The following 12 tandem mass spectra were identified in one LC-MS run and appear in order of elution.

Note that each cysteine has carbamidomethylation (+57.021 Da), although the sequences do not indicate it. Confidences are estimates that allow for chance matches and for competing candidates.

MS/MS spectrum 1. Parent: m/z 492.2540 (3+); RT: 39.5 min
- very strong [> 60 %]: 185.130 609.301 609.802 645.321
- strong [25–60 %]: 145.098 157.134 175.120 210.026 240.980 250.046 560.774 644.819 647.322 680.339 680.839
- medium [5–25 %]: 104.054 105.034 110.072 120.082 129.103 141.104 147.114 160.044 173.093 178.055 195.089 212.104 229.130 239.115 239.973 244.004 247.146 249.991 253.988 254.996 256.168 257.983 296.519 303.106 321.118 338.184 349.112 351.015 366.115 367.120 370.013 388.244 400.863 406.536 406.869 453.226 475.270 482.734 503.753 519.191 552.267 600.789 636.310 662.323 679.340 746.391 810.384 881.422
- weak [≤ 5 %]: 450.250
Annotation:
| m/z | ion |
|---|---|
| 609.802 | y11 2+ 13C |
| 609.301 | y11 2+ |
| 185.130 | b2 |
| 645.321 | y12 2+ 13C |
| 680.839 | y13 2+ 13C |
| 680.339 | y13 2+ |
| 644.819 | y12 2+ |
| 157.134 | a2 |
| 175.120 | y1 |
| 560.774 | y10 2+ |
| 406.869 | y11 3+ 13C |
| 406.536 | y11 3+ |
| 600.789 | y11-NH3 2+ |
| 503.753 | y9 2+ |
| 256.168 | b3 |
| 388.244 | y3 |
| 636.310 | y12-NH3 2+ |
| 453.226 | y8 2+ |
What it could be: {"LAAPNTAETSEGRR at M+2": "99%"}
Modified residues: none
Bonds covered: 8 of 13

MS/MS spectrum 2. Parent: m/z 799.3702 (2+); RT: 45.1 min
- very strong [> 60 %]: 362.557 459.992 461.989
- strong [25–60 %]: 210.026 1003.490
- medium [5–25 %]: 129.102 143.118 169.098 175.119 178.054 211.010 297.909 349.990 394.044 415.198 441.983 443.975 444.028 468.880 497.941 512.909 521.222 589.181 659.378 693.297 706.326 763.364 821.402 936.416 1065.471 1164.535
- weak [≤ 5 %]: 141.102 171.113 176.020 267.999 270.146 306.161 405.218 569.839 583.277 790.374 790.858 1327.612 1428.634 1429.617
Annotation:
| m/z | ion |
|---|---|
| 1065.471 | y9 |
| 1164.535 | y10 |
| 936.416 | y8 |
| 763.364 | y13 2+ |
| 821.402 | y7 |
| 706.326 | y12-NH3 2+ |
| 693.297 | y6 |
| 175.119 | y1 |
| 169.098 | b2 |
| 415.198 | b4-H2O |
| 1428.634 | y12 |
| 306.161 | y2 |
| 1327.612 | y11 |
| 141.102 | a2 |
| 270.146 | b3 |
| 790.374 | precursor-NH3 2+ |
What it could be: {"APTYVEDKNSGEMR at M+1": "99%"}
Modified residues: none
Bonds covered: 10 of 13

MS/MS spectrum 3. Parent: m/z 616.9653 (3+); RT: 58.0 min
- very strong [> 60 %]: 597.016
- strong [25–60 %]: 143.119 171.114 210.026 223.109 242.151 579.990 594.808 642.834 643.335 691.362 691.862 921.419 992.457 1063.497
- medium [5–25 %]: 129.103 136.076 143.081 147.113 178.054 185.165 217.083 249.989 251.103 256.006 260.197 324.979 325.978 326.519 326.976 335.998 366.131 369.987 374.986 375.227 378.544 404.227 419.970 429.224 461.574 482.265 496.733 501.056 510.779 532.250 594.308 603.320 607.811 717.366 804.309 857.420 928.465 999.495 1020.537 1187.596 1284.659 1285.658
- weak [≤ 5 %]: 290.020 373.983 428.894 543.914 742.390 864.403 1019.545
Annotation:
| m/z | ion |
|---|---|
| 691.862 | y14 2+ 13C |
| 643.335 | y13 2+ 13C |
| 223.109 | a2 |
| 642.834 | y13 2+ |
| 691.362 | y14 2+ |
| 594.808 | y12 2+ 13C |
| 594.308 | y12 2+ |
| 251.103 | b2 |
| 366.131 | b3 |
| 136.076 | imm Y |
| 404.227 | y4 |
| 1285.658 | y13 13C |
| 1284.659 | y13 |
What it could be: {"SYDTPPPGGESLKDTGAR at M+1": "90%"}
Modified residues: none
Bonds covered: 6 of 17

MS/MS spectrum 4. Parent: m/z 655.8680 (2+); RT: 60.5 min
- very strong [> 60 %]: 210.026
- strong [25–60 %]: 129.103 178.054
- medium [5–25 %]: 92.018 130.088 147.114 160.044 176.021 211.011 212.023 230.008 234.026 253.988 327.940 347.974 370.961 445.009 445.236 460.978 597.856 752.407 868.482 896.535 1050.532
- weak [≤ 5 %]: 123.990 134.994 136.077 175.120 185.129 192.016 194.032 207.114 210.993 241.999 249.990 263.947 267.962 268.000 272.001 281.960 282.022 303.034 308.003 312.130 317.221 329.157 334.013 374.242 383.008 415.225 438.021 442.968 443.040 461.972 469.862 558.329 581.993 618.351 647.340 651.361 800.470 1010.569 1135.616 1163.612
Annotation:
| m/z | ion |
|---|---|
| 129.103 | y1-H2O |
| 597.856 | y12 2+ |
| 147.114 | y1 |
| 752.407 | b7 |
| 130.088 | y1-NH3 |
| 868.482 | y9 |
| 1050.532 | b11 |
| 329.157 | b3 |
| 1163.612 | b12 |
| 312.130 | b3-NH3 |
| 317.221 | y3 |
| 558.329 | y6 |
| 374.242 | y4 |
What it could be: {"DGRLPVNPSGGLK at M+1": "99%"}
Modified residues: none
Bonds covered: 8 of 12

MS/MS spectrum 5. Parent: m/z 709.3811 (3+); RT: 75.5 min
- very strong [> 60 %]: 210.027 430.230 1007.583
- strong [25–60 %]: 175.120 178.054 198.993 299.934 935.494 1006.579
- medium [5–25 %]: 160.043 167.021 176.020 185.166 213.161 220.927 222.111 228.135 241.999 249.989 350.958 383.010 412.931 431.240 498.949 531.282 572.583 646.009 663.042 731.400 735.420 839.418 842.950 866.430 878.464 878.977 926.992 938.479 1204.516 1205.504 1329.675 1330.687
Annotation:
| m/z | ion |
|---|---|
| 430.230 | y4 |
| 1007.583 | b11-H2O 13C |
| 1006.579 | b11-H2O |
| 935.494 | y18 2+ |
| 842.950 | y16 2+ |
| 731.400 | y7 |
| 1330.687 | y12 13C |
| 878.464 | y17 2+ |
| 1329.675 | y12 |
| 228.135 | internal GGL |
| 531.282 | y5 |
What it could be: {"AAINAGGLKEVQQNSLTPGEK at M+1": "90%"}
Modified residues: none
Bonds covered: 7 of 20

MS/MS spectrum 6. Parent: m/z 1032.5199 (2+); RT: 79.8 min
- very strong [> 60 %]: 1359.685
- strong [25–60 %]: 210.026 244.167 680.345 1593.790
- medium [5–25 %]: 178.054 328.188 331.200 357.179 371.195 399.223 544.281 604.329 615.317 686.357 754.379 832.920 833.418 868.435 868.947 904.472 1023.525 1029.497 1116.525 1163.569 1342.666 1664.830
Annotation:
| m/z | ion |
|---|---|
| 1359.685 | y14 |
| 680.345 | y14 2+ |
| 1593.790 | y16 |
| 244.167 | y2 |
| 357.179 | internal DVAA |
| 328.188 | b3 |
| 1163.569 | y12 |
| 686.357 | b7-H2O |
| 331.200 | y3 |
| 833.418 | y17 2+ 13C |
| 904.472 | y9 |
| 1664.830 | y17 |
| 1023.525 | precursor-NH3 2+ |
| 868.435 | y18 2+ |
| 832.920 | y17 2+ |
| 1342.666 | y14-NH3 |
| 399.223 | b4 |
| 604.329 | y6 |
What it could be: {"IDVAASFPVGSDKGDTTASPK at M+1": "90%"}
Modified residues: none
Bonds covered: 9 of 20

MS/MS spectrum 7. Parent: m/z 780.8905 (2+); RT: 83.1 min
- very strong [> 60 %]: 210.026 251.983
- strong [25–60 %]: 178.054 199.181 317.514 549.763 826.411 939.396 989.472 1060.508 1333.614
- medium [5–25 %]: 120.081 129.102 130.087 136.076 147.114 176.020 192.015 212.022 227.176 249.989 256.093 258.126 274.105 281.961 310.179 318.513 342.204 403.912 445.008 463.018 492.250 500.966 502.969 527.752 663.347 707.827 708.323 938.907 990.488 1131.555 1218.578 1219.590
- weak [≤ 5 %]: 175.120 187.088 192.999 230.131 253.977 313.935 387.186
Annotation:
| m/z | ion |
|---|---|
| 199.181 | a2 |
| 989.472 | y8 |
| 826.411 | y7 |
| 1060.508 | y9 |
| 1333.614 | y12 |
| 227.176 | b2 |
| 663.347 | y6 |
| 1219.590 | y11 13C |
| 1131.555 | y10 |
| 274.105 | internal DSA |
| 1218.578 | y11 |
| 342.204 | b3 |
| 256.093 | internal DSA-H2O |
| 136.076 | imm Y |
| 175.120 | y1 |
What it could be: {"ILDSAAYYSSNLSR at M+1": "99%"}
Modified residues: none
Bonds covered: 8 of 13

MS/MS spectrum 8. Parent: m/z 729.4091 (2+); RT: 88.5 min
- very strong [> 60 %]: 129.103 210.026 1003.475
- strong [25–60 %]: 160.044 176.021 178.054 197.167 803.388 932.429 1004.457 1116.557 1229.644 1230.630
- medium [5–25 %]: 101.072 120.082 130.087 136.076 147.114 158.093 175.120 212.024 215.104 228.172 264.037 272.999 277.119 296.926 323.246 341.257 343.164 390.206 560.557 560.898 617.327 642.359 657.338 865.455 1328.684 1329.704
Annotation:
| m/z | ion |
|---|---|
| 1003.475 | y9 |
| 1229.644 | y11 |
| 1116.557 | y10 |
| 803.388 | y7 |
| 932.429 | y8 |
| 175.120 | y1 |
| 228.172 | b2 |
| 617.327 | y5 |
| 341.257 | b3 |
| 323.246 | b3-H2O |
| 158.093 | y1-NH3 |
What it could be: {"KVLLAEADELAER at M+1": "99%"}
Modified residues: none
Bonds covered: 7 of 12

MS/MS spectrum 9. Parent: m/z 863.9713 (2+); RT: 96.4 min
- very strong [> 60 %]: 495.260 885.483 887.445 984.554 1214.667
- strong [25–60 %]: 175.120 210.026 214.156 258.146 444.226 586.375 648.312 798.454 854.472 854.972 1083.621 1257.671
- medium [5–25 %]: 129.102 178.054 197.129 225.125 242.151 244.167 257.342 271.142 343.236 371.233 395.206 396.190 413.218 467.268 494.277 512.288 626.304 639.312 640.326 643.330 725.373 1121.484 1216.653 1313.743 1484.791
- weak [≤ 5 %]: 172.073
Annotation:
| m/z | ion |
|---|---|
| 1214.667 | y12 |
| 885.483 | y9 |
| 495.260 | b5-NH3 |
| 984.554 | y10 |
| 1083.621 | y11 |
| 854.972 | precursor-NH3 2+ |
| 798.454 | y8 |
| 175.120 | y1 |
| 586.375 | y6 |
| 854.472 | precursor-H2O 2+ |
| 214.156 | a2 |
| 1484.791 | y15 |
| 242.151 | b2 |
| 626.304 | b6-NH3 |
| 1313.743 | y13 |
| 396.190 | b4-NH3 |
| 413.218 | b4 |
| 494.277 | b5-H2O |
| 643.330 | b6 |
| 225.125 | b2-NH3 |
| 512.288 | b5 |
| 271.142 | internal GNV |
| 395.206 | b4-H2O |
| 725.373 | b7-NH3 |
| 172.073 | internal GN |
What it could be: {"QLGNVMVVSPDVGGVVR at M+1": "99%"}
Modified residues: none
Bonds covered: 9 of 16

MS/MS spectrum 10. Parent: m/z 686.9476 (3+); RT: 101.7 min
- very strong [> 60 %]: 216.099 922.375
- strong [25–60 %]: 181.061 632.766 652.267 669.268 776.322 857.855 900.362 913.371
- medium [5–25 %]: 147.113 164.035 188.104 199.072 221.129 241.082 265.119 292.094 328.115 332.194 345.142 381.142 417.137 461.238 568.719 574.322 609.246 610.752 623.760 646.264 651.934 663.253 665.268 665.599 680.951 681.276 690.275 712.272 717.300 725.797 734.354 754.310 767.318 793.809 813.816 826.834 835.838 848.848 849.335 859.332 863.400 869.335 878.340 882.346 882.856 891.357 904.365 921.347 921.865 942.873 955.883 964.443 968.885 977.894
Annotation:
| m/z | ion |
|---|---|
| 216.099 | b2 |
| 922.375 | y16 2+ |
| 857.855 | y15 2+ |
| 913.371 | y16-H2O 2+ |
| 776.322 | y14 2+ |
| 849.335 | y15-NH3 2+ |
| 345.142 | b3 |
| 332.194 | y4 |
| 977.894 | y17-NH3 2+ |
| 725.797 | y13 2+ |
| 848.848 | y15-H2O 2+ |
| 199.072 | b2-NH3 |
| 734.354 | y7 |
| 964.443 | y9 |
| 690.275 | y12 2+ |
| 767.318 | y14-H2O 2+ |
| 147.113 | y1 |
| 328.115 | b3-NH3 |
| 681.276 | precursor-NH3 3+ |
| 461.238 | y5 |
| 863.400 | y8 |
| 574.322 | y6 |
| 188.104 | a2 |
| 265.119 | internal YT |
| 680.951 | precursor-H2O 3+ |
What it could be: {"SQEYTADYVTECLEGGAK plus a calcium ion in place of two protons (+37.947 Da), site not determined": "90%"}

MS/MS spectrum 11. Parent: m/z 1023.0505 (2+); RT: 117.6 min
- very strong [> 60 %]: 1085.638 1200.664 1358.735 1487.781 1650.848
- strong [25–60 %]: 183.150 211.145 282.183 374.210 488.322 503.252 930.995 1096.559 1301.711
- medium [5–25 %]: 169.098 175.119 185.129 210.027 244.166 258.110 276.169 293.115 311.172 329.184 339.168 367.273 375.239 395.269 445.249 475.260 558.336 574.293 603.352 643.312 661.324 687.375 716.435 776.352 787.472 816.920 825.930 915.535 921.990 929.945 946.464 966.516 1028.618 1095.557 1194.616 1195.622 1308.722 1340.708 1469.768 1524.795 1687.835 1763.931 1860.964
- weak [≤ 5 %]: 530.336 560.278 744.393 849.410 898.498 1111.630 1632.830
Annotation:
| m/z | ion |
|---|---|
| 1358.735 | y13 |
| 1650.848 | y15 |
| 1200.664 | y11 |
| 1085.638 | y10 |
| 1487.781 | y14 |
| 930.995 | y17 2+ |
| 183.150 | internal PI-CO |
| 211.145 | internal PI |
| 1301.711 | y12 |
| 503.252 | internal PIYE |
| 374.210 | internal PIY |
| 282.183 | b3 |
| 488.322 | y4 |
| 915.535 | y8 |
| 603.352 | y5 |
| 787.472 | y7 |
| 921.990 | y17-H2O 2+ |
| 716.435 | y6 |
| 825.930 | y15 2+ |
| 1028.618 | y9 |
| 276.169 | y2 |
| 293.115 | internal YE |
| 1469.768 | y14-H2O |
| 661.324 | internal PIYEGT |
| 395.269 | b4 |
| 687.375 | b6 |
| 175.119 | y1 |
| 1763.931 | y16 |
| 1860.964 | y17 |
| 185.129 | b2 |
| 367.273 | a4 |
| 966.516 | y18 2+ |
| 375.239 | y3 |
| 445.249 | internal APIY |
| 558.336 | b5 |
| 169.098 | internal AP |
| 816.920 | y15-H2O 2+ |
| 1632.830 | y15-H2O |
| 530.336 | a5 |
| 898.498 | y8-NH3 |
| 560.278 | internal PIYEG |
| 744.393 | b7 |
What it could be: {"IAPIYEGTN(+0.98)GIQAIDLVTR": "99%"}
Modified residues: deamidation on N9
Precursor error: +1.2 ppm
Bonds covered: 18 of 18

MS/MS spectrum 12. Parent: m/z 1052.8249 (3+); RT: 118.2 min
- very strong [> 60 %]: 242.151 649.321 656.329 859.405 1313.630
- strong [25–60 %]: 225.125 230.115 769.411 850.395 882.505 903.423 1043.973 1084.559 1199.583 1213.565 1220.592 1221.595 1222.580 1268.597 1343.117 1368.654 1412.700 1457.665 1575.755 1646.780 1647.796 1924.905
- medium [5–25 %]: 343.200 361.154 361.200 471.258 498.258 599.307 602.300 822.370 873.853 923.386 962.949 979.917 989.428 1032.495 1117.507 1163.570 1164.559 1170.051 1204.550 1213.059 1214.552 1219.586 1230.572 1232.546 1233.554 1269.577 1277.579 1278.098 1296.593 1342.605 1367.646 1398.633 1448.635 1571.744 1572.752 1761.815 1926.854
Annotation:
| m/z | ion |
|---|---|
| 656.329 | y5 |
| 1313.630 | y11 |
| 242.151 | b2 |
| 1412.700 | y12 |
| 230.115 | internal QT |
| 1084.559 | y9 |
| 1575.755 | y13 |
| 1213.565 | b11-NH3 |
| 1647.796 | y14 13C |
| 769.411 | y6 |
| 1343.117 | y23 2+ 13C |
| 882.505 | y7 |
| 1646.780 | y14 |
| 1924.905 | y16 |
| 225.125 | b2-NH3 |
| 1199.583 | y10 |
| 1761.815 | y15 |
| 498.258 | y3 |
| 361.200 | y2 |
| 343.200 | b3 |
| 1213.059 | y21 2+ |
| 361.154 | internal TQM |
| 602.300 | b5 |
| 1230.572 | b11 |
| 962.949 | y16 2+ |
| 1204.550 | y21-NH3 2+ |
| 599.307 | y4 |
| 1342.605 | y23 2+ |
| 1296.593 | y11-NH3 |
| 1117.507 | b10 |
| 1448.635 | y25-NH3 2+ |
| 471.258 | b4 |
What it could be: {"LQTQMQSGENIYDAYVNDSDLIGTHWR at M+2": "95%"}
Modified residues: none
Bonds covered: 20 of 26

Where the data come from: The proteins underwent trypsin digestion. MS instrument: Q Exactive.